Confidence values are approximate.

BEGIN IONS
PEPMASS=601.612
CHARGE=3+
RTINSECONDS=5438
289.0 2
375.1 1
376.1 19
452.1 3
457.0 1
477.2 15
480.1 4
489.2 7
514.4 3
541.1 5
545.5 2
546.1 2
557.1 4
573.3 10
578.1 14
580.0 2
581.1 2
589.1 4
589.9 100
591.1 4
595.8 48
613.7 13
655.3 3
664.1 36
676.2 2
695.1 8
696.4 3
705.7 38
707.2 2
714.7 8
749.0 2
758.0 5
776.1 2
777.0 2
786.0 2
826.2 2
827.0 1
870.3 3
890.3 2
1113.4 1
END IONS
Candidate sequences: {"(tmt)-MC(cam)AALNSMDQYGGR": "99%"}
Modified residues: a TMT 6/10/11-plex tag on the N-terminus and carbamidomethylation on C2
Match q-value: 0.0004
Precursor neutral mass: 1801.814 Da
Order taken from the database: M1-L5, N6-S7, D9-Q10, G12-R14
Identified fragments: 595.8: precursor-18^3+, 695.1: y6, 489.2: b7^2+, 758.0: b11^2+, 480.1: b7-18^2+, 514.4: y9^2+, 452.1: y4, 826.2: y7, 289.0: y3

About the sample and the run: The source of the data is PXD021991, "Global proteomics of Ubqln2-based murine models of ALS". The study covers Homo sapiens and Mus musculus. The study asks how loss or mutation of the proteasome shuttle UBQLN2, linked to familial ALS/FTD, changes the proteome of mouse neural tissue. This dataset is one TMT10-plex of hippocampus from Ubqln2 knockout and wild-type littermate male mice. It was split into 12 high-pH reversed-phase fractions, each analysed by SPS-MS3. Sample details: material: hippocampus; tmt channels: Ubqln2 knockout and wild type littermates mixed; method: TMT10-plex SPS-MS3, Orbitrap Fusion; fraction: 9. Proteins were digested with trypsin. These are CID spectra. Fragments were measured at unit resolution, so match them within 0.5 m/z.